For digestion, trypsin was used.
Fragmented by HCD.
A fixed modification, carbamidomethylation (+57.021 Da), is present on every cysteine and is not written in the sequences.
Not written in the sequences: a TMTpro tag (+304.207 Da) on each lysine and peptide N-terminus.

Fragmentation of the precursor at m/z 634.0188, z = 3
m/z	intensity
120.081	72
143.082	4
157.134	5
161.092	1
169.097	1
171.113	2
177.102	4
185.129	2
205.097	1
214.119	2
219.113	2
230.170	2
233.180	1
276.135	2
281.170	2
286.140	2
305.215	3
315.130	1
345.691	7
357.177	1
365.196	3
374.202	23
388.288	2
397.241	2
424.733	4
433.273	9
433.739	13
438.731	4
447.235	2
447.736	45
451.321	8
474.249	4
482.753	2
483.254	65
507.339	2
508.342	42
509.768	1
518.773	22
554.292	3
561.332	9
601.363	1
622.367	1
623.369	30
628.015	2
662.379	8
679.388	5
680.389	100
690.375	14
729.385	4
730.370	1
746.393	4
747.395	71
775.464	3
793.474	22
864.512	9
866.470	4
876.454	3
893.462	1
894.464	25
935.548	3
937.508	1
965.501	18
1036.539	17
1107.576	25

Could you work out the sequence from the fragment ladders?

In neutral form, the 3+ precursor at m/z 634.0188 has a mass of 1899.035 Da.

y series, read from the C-terminus, starting from water plus a proton (19.018):
y1 451.321: +432.303 = K(+304.21)
y2 508.342: +57.021 = G
y3 623.369: +115.027 = D
y4 680.389: +57.020 = G
y5 793.474: +113.085 = L/I
y6 864.512: +71.038 = A
y7 935.548: +71.036 = A
Delta (MH+ - last y): 964.49 = a stretch of undetermined residues

With a proton (1.007) as the starting point, the b ladder from the N-terminus reads:
b1 433.273: +432.266 = Q with the terminal +304.21
b2 561.332: +128.059 = Q
b3 690.375: +129.043 = E
b4 747.395: +57.020 = G
b5 894.464: +147.069 = F
b6 965.501: +71.037 = A
b7 1036.539: +71.038 = A
b8 1107.576: +71.037 = A

The matched peptide reads QQEGFAAALGDGK and has a calculated mass of 1899.035 Da. The steps do not tell L from I, so the letters chosen there are not shown by the ladders.

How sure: 0.99
What each peak is: imm(F) (120.08), int AA (143.08), int AL-CO (157.13), int LG (171.11), int GF-CO (177.10), int AL (185.13), int GF (205.10), int AAA (214.12), int FA (219.11), int GFA (276.14), int LGD (286.14), whole tag (305.22), int QEG (315.13), int ALGD (357.18), y5^2 (397.24), b1 (433.27), y1 (451.32), y2 (508.34), b2 (561.33), y3 (623.37), prec-H2O^3 (628.02), a3 (662.38), y4 (680.39), b3 (690.38), b4-H2O (729.39), b4-NH3 (730.37), b4 (747.40), y5-H2O (775.46), y5 (793.47), y6 (864.51), a5 (866.47), b5-H2O (876.45), b5 (894.46), y7 (935.55), a6 (937.51), b6 (965.50), b7 (1036.54), b8 (1107.58)